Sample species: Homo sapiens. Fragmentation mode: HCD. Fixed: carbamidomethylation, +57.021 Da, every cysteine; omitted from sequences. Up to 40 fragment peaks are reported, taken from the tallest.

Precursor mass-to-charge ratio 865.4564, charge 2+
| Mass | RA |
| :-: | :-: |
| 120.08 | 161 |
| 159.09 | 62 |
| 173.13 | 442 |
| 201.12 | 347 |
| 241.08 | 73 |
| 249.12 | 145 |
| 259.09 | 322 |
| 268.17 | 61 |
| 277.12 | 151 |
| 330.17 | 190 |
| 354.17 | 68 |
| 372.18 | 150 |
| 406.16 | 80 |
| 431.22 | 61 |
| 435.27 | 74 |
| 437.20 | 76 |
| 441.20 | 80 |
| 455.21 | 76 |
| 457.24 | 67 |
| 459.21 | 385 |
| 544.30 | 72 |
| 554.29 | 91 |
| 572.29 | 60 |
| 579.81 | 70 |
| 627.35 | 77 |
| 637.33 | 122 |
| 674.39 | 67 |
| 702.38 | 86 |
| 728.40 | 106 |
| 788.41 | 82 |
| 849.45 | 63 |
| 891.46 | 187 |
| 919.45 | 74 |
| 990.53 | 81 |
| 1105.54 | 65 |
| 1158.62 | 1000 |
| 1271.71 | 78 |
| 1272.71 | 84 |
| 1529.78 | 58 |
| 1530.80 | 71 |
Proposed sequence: TVEELPAVYTGLFYK (0.99)
PTMs: none
Formula: C83H124N16O24
Calculated mass: 1728.8974 Da
Bonds covered: 9 of 14
Source protein: Nucleoside diphosphate-linked moiety X motif 6 (NUDT6, P53370)
Location: 285-299
Order not fixed by the main ion series: T1-V2, P6-A7, G11-L12, F13-K15
Matched peaks: 457.24 (y3), 627.35 (y5), 728.40 (y6), 891.46 (y7), 990.53 (y8), 1158.62 (y10), 579.81 (y10²⁺), 1271.71 (y11), 1529.78 (y13), 201.12 (b2), 330.17 (b3), 459.21 (b4), 572.29 (b5), 441.20 (b4-H2O), 554.29 (b5-H2O), 173.13 (a2), 544.30 (a5), 241.08 (internal EE-H2O), 259.09 (internal EE), 268.17 (internal PAV), 354.17 (internal EEL-H2O), 372.18 (internal EEL), 120.08 (imm F), 1272.71 (y11 isotope), 1530.80 (y13 isotope)